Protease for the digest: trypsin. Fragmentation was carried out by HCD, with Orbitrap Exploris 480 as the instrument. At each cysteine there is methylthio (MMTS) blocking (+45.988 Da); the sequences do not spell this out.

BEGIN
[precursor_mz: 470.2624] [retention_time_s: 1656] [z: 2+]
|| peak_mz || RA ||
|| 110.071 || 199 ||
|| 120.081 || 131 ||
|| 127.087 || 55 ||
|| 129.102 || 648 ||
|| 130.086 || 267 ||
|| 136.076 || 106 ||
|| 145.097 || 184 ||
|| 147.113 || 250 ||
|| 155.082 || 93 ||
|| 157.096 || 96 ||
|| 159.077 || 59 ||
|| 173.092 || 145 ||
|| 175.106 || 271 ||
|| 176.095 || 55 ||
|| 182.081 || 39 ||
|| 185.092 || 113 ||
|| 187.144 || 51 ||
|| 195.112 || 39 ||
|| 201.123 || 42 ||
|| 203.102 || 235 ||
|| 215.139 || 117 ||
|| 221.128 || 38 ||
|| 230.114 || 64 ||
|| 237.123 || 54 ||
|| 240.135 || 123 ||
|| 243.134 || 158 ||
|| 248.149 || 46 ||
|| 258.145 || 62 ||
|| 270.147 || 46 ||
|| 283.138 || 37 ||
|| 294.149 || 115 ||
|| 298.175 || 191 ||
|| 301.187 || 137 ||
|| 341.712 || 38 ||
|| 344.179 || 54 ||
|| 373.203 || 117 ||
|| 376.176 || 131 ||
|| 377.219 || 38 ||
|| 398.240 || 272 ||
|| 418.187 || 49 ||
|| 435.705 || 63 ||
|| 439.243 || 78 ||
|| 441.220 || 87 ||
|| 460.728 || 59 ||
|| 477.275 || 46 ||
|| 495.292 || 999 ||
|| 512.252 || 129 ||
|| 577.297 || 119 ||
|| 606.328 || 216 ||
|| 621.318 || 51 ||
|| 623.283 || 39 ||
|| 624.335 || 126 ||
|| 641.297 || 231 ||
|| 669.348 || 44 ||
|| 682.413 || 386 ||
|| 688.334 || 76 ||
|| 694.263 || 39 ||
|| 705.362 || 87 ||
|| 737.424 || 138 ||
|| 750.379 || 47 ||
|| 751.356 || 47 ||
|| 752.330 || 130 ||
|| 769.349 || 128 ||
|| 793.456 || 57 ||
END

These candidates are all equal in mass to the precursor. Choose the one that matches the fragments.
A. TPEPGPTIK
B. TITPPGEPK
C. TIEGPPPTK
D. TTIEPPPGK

D. The matched b and y ions number 1 for A, 4 for B, 3 for C and 8 for D.

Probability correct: 99%
Annotated peaks: y5 = 495.292, y1-H2O = 129.102, y4 = 398.240, a2 = 175.106, y1-NH3 = 130.086, y1 = 147.113, b2 = 203.102, y6-H2O = 606.328, b3-H2O = 298.175, y7 = 737.424, y3 = 301.187, y6 = 624.335, b2-H2O = 185.092, internal-TIE = 344.179, b6-H2O = 621.318, y5++ = 248.149